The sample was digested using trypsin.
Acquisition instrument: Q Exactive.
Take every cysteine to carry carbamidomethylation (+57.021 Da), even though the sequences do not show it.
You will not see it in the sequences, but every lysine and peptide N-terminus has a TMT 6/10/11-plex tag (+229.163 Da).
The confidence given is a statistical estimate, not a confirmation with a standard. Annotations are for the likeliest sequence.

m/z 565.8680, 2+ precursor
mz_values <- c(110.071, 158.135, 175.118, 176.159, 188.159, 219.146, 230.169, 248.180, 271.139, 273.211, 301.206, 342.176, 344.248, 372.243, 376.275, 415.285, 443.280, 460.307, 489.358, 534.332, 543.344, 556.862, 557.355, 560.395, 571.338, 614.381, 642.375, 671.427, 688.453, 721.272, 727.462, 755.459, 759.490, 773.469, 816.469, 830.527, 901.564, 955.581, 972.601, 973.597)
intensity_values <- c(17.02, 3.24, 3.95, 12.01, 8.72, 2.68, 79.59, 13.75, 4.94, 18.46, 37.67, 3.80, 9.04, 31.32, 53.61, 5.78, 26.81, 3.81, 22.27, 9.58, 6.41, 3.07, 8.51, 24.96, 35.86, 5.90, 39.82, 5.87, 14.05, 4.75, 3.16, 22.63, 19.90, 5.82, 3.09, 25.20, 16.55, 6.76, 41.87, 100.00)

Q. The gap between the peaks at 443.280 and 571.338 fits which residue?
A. A gap of 128.058 fits glutamine (Q), residue mass 128.059.

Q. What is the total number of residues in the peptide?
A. It contains 7 residues.

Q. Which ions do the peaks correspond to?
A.
376.28 y1+ +K
489.36 y2+ +I
560.40 y3+ +A
688.45 y4+ +Q
759.49 y5+ +A
830.53 y6+ +A
301.21 b1+ +A
372.24 b2+ +A
443.28 b3+ +A
571.34 b4+ +Q
642.38 b5+ +A
755.46 b6+ +I
671.43 y4-NH3+
273.21 a1+
344.25 a2+
415.29 a3+
543.34 a4+
614.38 a5+
727.46 a6+
556.86 precursor-H2O++
557.36 precursor-NH3++
271.14 int AAQ
342.18 int AAQA
230.17 cleaved tag

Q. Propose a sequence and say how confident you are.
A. AAAQAIK
Estimated probability: 0.99